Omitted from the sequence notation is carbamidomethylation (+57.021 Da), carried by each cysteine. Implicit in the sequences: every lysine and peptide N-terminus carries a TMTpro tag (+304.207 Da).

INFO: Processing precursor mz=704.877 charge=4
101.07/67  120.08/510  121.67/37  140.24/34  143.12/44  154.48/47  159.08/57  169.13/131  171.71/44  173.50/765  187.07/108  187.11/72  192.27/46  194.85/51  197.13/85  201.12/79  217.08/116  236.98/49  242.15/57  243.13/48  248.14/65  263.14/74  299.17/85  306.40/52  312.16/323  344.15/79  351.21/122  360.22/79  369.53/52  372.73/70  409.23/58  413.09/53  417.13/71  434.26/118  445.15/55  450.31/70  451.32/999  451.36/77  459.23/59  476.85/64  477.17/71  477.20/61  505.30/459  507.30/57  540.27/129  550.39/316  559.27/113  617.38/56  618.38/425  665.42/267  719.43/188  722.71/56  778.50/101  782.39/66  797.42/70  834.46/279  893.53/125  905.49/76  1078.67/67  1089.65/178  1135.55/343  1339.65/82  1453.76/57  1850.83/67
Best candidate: EALTDADDFGLQFPVDLDVK
Posterior probability: 99%
Close rivals: -
Chemical formula: C115[13C]14H200N24[15N]4O41 | Theoretical neutral mass: 2815.4777 Da | Explained intensity: 66% | Backbone bonds with an ion: 14 of 19 | Neutral mass: 2815.479 Da | Order not fixed by the main ion series: F9-G10, L11-F13, P14-V15
Fragment annotation:
  101.07 Imm-Q
  120.08 Imm-F
  159.08 internal-DA-CO
  169.13 internal-PV-CO
  187.07 internal-DA
  197.13 internal-PV
  217.08 internal-TD
  242.15 internal-LQ
  299.17 internal-GLQ
  312.16 internal-PVD
  344.15 internal-DLD
  417.13 internal-DADD
  434.26 b1
  451.32 y1
  459.23 internal-FPVD
  505.30 b2
  540.27 internal-PVDLD
  550.39 y2
  618.38 b3
  665.42 y3
  719.43 b4
  778.50 y4
  834.46 b5
  893.53 y5
  905.49 b6
  1089.65 y7
  1135.55 b8
  1339.65 b10

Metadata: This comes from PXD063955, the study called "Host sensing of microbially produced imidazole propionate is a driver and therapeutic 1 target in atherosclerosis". The sample material stems from Mus musculus. The peptides come from proteins digested with trypsin. Acquisition: HCD on Orbitrap Fusion.